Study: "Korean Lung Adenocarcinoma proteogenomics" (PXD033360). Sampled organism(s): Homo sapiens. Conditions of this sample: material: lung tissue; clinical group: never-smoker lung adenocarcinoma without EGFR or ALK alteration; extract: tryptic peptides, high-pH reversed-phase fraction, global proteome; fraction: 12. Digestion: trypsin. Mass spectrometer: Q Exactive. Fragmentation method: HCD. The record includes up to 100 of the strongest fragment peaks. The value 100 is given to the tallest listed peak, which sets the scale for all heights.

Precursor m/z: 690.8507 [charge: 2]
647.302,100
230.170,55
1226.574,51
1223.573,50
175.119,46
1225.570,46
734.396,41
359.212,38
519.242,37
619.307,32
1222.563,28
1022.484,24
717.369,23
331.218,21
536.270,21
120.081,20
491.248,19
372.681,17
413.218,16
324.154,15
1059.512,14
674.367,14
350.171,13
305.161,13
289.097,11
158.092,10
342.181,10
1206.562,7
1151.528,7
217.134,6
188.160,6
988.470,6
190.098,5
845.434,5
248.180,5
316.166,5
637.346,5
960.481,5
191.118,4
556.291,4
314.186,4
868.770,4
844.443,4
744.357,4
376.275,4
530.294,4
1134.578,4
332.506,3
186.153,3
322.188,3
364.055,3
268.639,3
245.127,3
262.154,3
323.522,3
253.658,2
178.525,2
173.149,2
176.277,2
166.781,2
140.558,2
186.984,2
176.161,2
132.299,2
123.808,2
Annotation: {"175.119": "y1", "322.188": "y2", "637.346": "y5", "734.396": "y6", "1022.484": "y8", "359.212": "b1", "519.242": "b2", "647.302": "b3", "744.357": "b4", "988.470": "b6", "1059.512": "b7", "158.092": "y1-NH3", "305.161": "y2-NH3", "717.369": "y6-NH3", "845.434": "y7-NH3", "331.218": "a1", "491.248": "a2", "619.307": "a3", "960.481": "a6", "217.134": "internal PF-CO", "245.127": "internal PF", "289.097": "internal C[+57.0215]Q", "316.166": "internal PFA", "342.181": "internal PPF", "413.218": "internal PPFA", "120.081": "immonium F", "230.170": "tag ion"}
Likeliest peptide: [+229.1629]-EC[+57.0215]QPPFAFR (99%)
Elemental formula: C60[13C]4H94N15[15N]O16S | Calculated mass: 1379.6859 Da | Cleavages seen: 7 of 8 | Measured neutral mass: 1379.687 Da | Order not fixed by the main ion series: P5-F6